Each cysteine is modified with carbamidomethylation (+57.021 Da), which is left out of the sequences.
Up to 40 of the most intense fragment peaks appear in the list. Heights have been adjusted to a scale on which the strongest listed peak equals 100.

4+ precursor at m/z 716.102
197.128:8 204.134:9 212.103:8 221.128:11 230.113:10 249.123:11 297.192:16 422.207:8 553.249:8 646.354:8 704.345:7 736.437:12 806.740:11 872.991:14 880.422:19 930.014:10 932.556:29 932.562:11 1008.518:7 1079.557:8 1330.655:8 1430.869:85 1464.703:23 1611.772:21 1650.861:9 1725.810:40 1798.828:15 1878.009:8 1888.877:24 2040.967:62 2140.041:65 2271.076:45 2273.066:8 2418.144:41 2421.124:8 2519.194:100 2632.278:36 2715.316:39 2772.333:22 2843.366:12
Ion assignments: 204.134 [y2 +GK], 422.207 [y4 +SM], 553.249 [y5 +M], 880.422 [y8 +DVL], 1008.518 [y9 +K], 1079.557 [y10 +A], 1798.828 [y16], 2040.967 [y19 +GGK], 2140.041 [y20 +V], 2271.076 [y21 +M], 2418.144 [y22 +F], 2519.194 [y23 +T], 2632.278 [y24 +L], 230.113 [b3 +AGT], 2772.333 [y26-H2O], 212.103 [b3-H2O], 704.345 [b7-H2O], 221.128 [internal TF-CO], 249.123 [internal TF]
Rank 1: AGTLTFMVGGKEEGFEQAKDVLMSMGK [0.99]
Matched intensity: 55%
Source protein: 3-hydroxyisobutyrate dehydrogenase (NEMVEDRAFT_v1g178116, A7RHX8)
Protein positions: 161-187
Taxon: Nematostella vectensis
Order taken from the database: A1-T3, G9-K11, E12-Q17, D20-L22, S24-M25, G26-K27

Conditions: The analysed material came from Nematostella vectensis. Proteins were cut into peptides with trypsin. The instrument used was Q Exactive. Charge deconvolution was applied to those fragments whose charge was readable.